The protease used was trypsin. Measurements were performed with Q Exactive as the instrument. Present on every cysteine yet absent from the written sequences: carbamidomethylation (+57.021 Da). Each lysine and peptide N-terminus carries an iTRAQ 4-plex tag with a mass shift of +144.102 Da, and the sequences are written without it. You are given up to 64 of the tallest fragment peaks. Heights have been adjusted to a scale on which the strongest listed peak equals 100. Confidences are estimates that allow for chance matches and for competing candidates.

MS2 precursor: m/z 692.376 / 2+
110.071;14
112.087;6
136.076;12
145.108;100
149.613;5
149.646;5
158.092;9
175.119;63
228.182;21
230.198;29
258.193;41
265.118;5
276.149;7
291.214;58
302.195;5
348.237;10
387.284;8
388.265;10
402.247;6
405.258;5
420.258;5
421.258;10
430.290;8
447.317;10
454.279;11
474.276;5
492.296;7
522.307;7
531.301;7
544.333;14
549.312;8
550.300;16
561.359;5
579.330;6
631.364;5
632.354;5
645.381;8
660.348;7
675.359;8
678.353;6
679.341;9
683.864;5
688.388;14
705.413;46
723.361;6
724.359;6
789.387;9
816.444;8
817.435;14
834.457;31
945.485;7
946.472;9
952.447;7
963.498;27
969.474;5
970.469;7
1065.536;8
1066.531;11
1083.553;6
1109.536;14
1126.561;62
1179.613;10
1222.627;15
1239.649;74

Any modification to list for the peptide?
The answer is no.

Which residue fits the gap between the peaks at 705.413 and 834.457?
The spacing comes out at 129.044. That corresponds to glutamate (E), residue mass 129.043.

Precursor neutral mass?
By the relation M = (m/z − 1.00728) × 2, M is 1382.737 Da.

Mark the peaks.
112.087 → immonium R-NH3
136.076 → immonium Y
145.108 → intact tag
158.092 → y1-NH3
175.119 → y1
230.198 → a1
258.193 → b1
421.258 → b2
430.290 → y2-NH3
447.317 → y2
474.276 → internal-SNK
522.307 → a3
531.301 → internal-GSNK
544.333 → y3-NH3
550.300 → b3
561.359 → y3
631.364 → y4-NH3
679.341 → b4
683.864 → p-NH3 2+
688.388 → y5-NH3
705.413 → y5
816.444 → y6-H2O
817.435 → y6-NH3
834.457 → y6
945.485 → y7-H2O
946.472 → y7-NH3
963.498 → y7
1109.536 → y8-NH3
1126.561 → y8

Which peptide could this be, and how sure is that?
LYEEGSNKR [high, 99%]